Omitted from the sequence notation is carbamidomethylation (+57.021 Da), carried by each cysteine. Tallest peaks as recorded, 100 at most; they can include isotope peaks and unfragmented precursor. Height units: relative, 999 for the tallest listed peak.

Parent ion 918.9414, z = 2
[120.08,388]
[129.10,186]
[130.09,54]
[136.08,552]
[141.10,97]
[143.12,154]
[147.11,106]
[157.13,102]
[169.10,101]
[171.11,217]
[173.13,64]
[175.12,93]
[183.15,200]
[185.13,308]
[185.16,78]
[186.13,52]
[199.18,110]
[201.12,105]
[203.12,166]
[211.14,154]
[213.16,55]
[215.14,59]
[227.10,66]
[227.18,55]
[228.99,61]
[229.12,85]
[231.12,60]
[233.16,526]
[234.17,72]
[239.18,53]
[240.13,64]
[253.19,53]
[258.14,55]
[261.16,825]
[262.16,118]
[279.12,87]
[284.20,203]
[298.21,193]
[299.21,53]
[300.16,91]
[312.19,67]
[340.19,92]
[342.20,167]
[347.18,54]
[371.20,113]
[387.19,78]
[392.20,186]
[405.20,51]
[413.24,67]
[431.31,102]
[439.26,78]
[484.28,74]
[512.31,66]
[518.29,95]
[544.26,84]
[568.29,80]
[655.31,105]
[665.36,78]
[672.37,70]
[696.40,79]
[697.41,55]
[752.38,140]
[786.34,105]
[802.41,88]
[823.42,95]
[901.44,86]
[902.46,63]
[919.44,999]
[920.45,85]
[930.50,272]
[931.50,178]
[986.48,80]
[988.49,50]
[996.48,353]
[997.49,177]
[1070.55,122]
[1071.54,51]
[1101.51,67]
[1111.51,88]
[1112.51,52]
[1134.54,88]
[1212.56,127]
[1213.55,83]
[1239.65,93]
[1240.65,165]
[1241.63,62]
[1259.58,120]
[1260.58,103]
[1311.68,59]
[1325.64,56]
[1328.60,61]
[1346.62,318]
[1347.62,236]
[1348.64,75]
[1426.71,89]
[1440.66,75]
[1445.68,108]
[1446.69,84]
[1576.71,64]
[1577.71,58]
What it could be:
  IFMVSGTDYASFIEEK: very strong
Precursor error: +1.7 ppm
Share of listed intensity explained: 37%
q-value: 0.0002
Precursor neutral mass: 1835.868 Da
Order taken from the database: I1-F2, G6-T7
Ion assignments: 120.08 -> immonium F | 129.10 -> y1-H2O | 130.09 -> y1-NH3 | 136.08 -> immonium Y | 147.11 -> y1 | 233.16 -> a2 | 234.17 -> a2 M+1 | 258.14 -> y2-H2O | 261.16 -> b2 | 262.16 -> b2 M+1 | 387.19 -> y3-H2O | 392.20 -> b3 | 405.20 -> y3 | 518.29 -> y4 | 665.36 -> y5 | 752.38 -> y6 | 823.42 -> y7 | 986.48 -> y8 | 1101.51 -> y9 | 1259.58 -> y11 | 1260.58 -> y11 M+1 | 1328.60 -> y12-H2O | 1346.62 -> y12 | 1347.62 -> y12 M+1 | 1445.68 -> y13 | 1446.69 -> y13 M+1 | 1576.71 -> y14 | 1577.71 -> y14 M+1

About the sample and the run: The sample: organism: Metallosphaera javensis; material: whole cells; treatment: none (host monoculture). Proteolysis: trypsin. MS/MS on Orbitrap Exploris 480, fragmentation by HCD.